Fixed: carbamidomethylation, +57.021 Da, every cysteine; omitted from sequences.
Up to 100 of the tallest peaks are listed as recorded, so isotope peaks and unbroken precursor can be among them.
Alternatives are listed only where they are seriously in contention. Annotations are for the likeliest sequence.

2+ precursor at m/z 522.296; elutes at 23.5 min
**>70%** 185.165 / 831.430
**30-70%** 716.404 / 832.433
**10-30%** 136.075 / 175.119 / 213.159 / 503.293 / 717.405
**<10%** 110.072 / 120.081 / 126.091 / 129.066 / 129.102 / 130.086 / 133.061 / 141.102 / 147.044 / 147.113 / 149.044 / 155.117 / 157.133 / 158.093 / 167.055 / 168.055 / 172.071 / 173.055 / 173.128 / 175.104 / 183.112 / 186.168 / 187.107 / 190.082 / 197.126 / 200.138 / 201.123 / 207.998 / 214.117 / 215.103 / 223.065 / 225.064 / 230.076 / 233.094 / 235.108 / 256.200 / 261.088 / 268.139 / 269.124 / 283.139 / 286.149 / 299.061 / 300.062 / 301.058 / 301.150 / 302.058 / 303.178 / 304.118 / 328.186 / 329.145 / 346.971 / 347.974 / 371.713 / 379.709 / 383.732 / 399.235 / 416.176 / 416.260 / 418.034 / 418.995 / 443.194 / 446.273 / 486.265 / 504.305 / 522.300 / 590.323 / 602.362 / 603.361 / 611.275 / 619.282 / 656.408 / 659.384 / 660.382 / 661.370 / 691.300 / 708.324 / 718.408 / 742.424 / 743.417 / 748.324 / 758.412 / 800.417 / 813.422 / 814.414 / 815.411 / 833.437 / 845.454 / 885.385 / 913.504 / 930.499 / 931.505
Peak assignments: 175.12 y1 +R, 303.18 y2 +Q, 416.26 y3 +I, 503.29 y4 +S, 602.36 y5 +V, 659.38 y6 +G, 716.40 y7 +G, 831.43 y8 +D, 930.50 y9 +V, 213.16 b2 +LV, 328.19 b3 +D, 158.09 y1-NH3, 286.15 y2-NH3, 399.24 y3-NH3, 486.27 y4-NH3, 813.42 y8-H2O, 185.17 a2, 173.06 int(DG), 173.13 int(SI-CO), 183.11 int(SI-H2O), 187.11 int(VS), 201.12 int(SI), 214.12 int(GGV), 215.10 int(VD), 230.08 int(DGG), 301.15 int(GGVS), 329.15 int(VDGG), 186.17 a2 iso1, 603.36 y5 iso1, 660.38 y6 iso1, 717.41 y7 iso1, 718.41 y7 iso2, 832.43 y8 iso1, 833.44 y8 iso2, 931.51 y9 iso1
Call: LVDGGVSIQR, very high, 99%
Modifications: none
Calculated mass: 1042.5771 Da
Matched intensity: 72%
Bonds covered: 9 of 9
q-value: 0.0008
Precursor neutral mass: 1042.577 Da
Termini: one end was not made by the enzyme

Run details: The protease here was trypsin. Tandem mass spectra were obtained on Q Exactive by means of HCD fragmentation.